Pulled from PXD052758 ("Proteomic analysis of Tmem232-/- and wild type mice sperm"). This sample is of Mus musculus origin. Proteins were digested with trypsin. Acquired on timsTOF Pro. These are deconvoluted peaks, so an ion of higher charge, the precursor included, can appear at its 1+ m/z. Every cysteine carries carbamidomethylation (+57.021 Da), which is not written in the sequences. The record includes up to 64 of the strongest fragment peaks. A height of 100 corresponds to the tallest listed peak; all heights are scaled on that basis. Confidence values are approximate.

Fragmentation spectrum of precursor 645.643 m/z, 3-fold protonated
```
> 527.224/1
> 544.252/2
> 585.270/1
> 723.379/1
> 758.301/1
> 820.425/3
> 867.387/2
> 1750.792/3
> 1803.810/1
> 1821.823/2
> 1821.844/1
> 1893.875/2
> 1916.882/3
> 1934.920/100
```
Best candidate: LAMQEFMILPVGASSFR + a calcium ion in place of two protons (+37.947 Da) (site open) - 40%
Labelled peaks:
```
> 527.224/1 unassigned
> 544.252/2 unassigned
> 585.270/1 unassigned
> 723.379/1 y7
> 758.301/1 unassigned
> 820.425/3 y8
> 867.387/2 y15-NH3(2+)
> 1750.792/3 y15
> 1803.810/1 y16-H2O
> 1821.823/2 unassigned
> 1821.844/1 y16
> 1893.875/2 unassigned
> 1916.882/3 unassigned
> 1934.920/100 precursor
```